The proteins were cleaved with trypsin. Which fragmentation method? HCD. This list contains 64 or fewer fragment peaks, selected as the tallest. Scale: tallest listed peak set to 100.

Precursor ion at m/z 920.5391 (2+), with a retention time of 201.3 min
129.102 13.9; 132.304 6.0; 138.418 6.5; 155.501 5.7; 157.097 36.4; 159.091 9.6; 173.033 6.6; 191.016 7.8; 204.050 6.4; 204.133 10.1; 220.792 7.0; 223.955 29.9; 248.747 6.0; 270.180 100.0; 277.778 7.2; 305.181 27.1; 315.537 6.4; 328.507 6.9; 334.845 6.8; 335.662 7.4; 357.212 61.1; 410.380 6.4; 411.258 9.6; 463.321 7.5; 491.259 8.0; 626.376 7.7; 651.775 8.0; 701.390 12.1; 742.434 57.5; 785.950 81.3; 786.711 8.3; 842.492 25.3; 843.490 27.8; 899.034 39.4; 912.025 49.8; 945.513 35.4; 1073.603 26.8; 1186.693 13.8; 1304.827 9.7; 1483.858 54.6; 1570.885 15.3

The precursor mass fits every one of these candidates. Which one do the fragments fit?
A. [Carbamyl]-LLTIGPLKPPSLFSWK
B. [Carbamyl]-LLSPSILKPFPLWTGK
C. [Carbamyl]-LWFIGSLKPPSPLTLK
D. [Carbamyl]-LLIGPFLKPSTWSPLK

B fits best. b and y ions matched: 5 for A, 15 for B, 2 for C and 6 for D.

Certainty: 0.99
Interpreted peaks: 204.13 is y2, 305.18 is y3, 491.26 is y4, 701.39 is y6, 945.51 is y8, 1073.60 is y9, 1186.69 is y10, 1483.86 is y13, 742.43 is y13^2, 1570.89 is y14, 785.95 is y14^2, 842.49 is y15^2, 157.10 is b1, 270.18 is b2, 357.21 is b3, 129.10 is a1, 912.03 is precursor-NH3^2, 411.26 is int. PSIL, 159.09 is W immonium